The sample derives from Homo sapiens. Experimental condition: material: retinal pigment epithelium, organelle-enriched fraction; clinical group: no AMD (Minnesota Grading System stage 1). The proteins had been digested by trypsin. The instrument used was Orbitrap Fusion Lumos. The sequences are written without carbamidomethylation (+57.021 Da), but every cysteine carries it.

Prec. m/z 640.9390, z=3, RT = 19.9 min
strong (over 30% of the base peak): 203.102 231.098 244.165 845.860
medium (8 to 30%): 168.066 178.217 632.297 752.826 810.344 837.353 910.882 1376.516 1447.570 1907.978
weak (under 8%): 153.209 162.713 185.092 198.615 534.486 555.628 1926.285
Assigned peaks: a2 = 203.102 | b2 = 231.098 | y2 = 244.165 | y14++ = 752.826 | y15++ = 810.344 | y16-NH3++ = 837.353 | y16++ = 845.860
Proposed peptides: {"TEADEDRGQGDSSEEAPK": 0.60, "something else": 0.40}
Observed mass: 1919.795 Da